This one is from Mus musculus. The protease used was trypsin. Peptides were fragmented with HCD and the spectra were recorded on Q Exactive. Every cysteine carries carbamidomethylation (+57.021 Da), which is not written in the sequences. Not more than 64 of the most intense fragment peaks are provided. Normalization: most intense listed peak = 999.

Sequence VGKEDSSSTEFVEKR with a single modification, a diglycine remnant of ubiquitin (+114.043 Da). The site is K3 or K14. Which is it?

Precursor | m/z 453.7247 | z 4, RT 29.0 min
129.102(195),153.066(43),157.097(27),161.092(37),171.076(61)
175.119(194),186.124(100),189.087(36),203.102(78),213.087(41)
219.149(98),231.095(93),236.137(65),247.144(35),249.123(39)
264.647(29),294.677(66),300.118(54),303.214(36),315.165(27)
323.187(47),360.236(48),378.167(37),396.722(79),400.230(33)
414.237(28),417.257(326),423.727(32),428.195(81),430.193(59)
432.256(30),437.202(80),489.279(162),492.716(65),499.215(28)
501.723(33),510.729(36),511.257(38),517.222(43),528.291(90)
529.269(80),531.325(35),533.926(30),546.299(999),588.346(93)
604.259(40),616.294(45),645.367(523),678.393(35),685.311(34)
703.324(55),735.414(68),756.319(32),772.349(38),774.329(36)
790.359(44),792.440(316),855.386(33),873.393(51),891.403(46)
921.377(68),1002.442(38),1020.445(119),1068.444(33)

Ion evidence (y2 at 417.257, y3 at 546.299 and y4 at 645.367) fits K14, not K3. The peptide is VGKEDSSSTEFVEK(+114.04)R; the site is K14.

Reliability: 99%
Assigned peaks:
y3	546.299
y4	645.367
y2	417.257
y5	792.440
a2	129.102
y1	175.119
b10	1020.445
internal-GK	186.124
internal-FV-CO	219.149
internal-TE	231.095
y3-H2O	528.291
b9-H2O(2+)	437.202
y5(2+)	396.722
internal-TE-CO	203.102
internal-ST-H2O	171.076
internal-GKED	430.193
b7	703.324
b9-H2O	873.393
y4(2+)	323.187
b9	891.403
b6	616.294
b8	790.359
internal-TE-H2O	213.087
b5-H2O	511.257
b8-H2O	772.349
b10-H2O	1002.442
internal-TEF	378.167
internal-ST-CO	161.092
internal-ST	189.087
b10(2+)	510.729
internal-FV	247.144
b7-H2O	685.311
b10-H2O(2+)	501.723
y2-NH3	400.230
y3-H2O(2+)	264.647
b4	414.237
b2	157.097
internal-GKE	315.165